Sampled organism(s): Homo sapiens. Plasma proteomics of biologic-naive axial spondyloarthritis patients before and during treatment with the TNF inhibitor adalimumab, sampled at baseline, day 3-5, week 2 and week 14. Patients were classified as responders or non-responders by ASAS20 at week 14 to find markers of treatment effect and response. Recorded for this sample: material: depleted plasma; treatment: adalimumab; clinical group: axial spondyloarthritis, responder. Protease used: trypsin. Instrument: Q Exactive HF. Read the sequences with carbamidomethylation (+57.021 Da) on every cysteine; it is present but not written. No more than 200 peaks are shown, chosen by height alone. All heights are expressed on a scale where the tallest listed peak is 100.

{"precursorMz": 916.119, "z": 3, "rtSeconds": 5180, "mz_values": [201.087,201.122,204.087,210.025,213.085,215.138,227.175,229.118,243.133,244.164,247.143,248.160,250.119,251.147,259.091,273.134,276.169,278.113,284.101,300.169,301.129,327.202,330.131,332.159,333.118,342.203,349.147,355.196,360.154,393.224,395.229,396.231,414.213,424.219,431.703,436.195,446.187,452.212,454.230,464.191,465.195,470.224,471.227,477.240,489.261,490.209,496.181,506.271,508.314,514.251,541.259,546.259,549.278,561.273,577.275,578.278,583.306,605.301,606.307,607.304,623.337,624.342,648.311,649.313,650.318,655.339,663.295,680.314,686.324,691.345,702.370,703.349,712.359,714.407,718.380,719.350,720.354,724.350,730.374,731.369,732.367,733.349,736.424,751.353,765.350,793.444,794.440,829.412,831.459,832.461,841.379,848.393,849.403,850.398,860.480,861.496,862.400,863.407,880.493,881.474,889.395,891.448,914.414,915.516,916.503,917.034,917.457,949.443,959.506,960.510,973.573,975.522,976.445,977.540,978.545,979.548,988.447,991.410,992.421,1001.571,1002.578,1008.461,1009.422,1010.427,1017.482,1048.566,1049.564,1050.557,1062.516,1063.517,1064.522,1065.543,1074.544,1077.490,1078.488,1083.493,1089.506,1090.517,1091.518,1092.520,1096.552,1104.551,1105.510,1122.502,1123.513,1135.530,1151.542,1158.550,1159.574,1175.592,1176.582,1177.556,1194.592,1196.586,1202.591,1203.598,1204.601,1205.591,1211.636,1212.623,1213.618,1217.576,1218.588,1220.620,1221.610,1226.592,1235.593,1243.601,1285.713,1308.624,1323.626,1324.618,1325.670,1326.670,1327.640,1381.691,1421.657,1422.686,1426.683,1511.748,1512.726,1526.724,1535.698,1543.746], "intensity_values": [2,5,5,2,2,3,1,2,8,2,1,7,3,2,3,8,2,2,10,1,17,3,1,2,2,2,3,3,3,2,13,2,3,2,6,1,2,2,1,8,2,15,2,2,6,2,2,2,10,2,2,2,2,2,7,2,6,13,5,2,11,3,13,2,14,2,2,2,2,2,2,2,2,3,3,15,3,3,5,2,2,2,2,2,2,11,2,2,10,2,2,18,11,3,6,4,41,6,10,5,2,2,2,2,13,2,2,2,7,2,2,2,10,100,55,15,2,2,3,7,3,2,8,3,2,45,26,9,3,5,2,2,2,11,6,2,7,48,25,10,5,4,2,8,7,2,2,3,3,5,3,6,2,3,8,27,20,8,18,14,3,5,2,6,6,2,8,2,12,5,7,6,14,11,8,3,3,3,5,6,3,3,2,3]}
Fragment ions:
248.160: y2
395.229: y3
508.314: y4
623.337: y5
736.424: y6
793.444: y7
977.540: y9
489.261: y9 2+
1048.566: y10
1211.636: y11
1325.670: y12
1543.746: y13
301.129: b2
464.191: b3
577.275: b4
648.311: b5
719.350: b6
848.393: b7
1090.517: b9
1203.598: b10
1421.657: b11
1535.698: b12
1062.516: b18 2+
959.506: y9-H2O
1194.592: y11-NH3
1308.624: y12-NH3
1526.724: y13-NH3
446.187: b3-H2O
841.379: b13-NH3 2+
273.134: a2
436.195: a3
549.278: a4
201.087: AE internal
201.122: ID-CO internal
215.138: EI-CO internal
227.175: II internal
229.118: ID internal
243.133: EI internal
250.119: NY-CO internal
259.091: EE internal
278.113: NY internal
330.131: AEE internal
332.159: IW[+31.9898] internal
333.118: W[+31.9898]N internal
342.203: IDI internal
349.147: NYA internal
355.196: PSGI internal
470.224: PSGID internal
496.181: W[+31.9898]NY internal
583.306: PSGIDI internal
396.231: y3 isotope
465.195: b3 isotope
471.227: PSGID internal isotope
578.278: b4 isotope
624.342: y5 isotope
649.313: b5 isotope
720.354: b6 isotope
849.403: b7 isotope
960.510: y9-H2O isotope
978.545: y9 isotope
979.548: y9 2nd isotope
1049.564: y10 isotope
1091.518: b9 isotope
1092.520: b9 2nd isotope
1204.601: b10 isotope
1326.670: y12 isotope
Interpretation: HYYIAAEEIIW[+31.9898]NYAPSGIDIFTK (confidence 55%)
Measured neutral mass: 2745.335 Da